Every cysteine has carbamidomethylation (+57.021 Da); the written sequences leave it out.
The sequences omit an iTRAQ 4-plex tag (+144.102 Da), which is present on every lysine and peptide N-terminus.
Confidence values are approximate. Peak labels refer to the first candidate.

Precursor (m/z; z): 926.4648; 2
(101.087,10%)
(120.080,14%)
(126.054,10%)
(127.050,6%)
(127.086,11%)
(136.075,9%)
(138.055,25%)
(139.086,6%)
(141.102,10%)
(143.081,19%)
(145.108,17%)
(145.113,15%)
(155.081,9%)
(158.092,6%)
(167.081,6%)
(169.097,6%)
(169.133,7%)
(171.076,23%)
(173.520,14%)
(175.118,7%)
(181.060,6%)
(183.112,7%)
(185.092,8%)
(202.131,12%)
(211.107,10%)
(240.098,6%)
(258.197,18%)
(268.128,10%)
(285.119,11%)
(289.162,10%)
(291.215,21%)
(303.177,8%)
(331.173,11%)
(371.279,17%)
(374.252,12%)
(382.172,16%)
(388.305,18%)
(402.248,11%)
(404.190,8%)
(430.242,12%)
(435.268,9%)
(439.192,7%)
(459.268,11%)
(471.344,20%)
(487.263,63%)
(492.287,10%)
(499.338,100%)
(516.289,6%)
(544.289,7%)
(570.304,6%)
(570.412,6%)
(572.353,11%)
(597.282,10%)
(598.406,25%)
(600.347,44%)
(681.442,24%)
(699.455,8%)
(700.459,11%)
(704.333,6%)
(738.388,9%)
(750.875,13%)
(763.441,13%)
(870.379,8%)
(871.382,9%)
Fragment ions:
y1 +R: 175.118
y4 +YVC: 597.282
y7 +SGE: 870.379
b1 +L: 258.197
b2 +L: 371.279
b3 +Q: 499.338
b4 +V: 598.406
b5 +T: 699.455
y1-NH3: 158.092
b5-H2O: 681.442
a3: 471.344
a4: 570.412
Y immonium: 136.075
Rank 1: LLQVTPADSGEYVCR
Match probability: 0.99
Chemical formula: C77[13C]3H130N21[15N]O26S
Calculated mass: 1850.9318 Da
Explained intensity: 29%
Bonds covered: 8 of 14
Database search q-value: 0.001
Protein match: Basement membrane-specific heparan sulfate proteoglycan core protein (HSPG2, P98160)
Location: 2490-2504
Measured neutral mass: 1850.915 Da
Stretches of unproven order: P6-D8, S9-E11, Y12-C14

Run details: Species: Homo sapiens. The protease here was trypsin. Tandem mass spectra were obtained on LTQ Orbitrap by means of HCD fragmentation.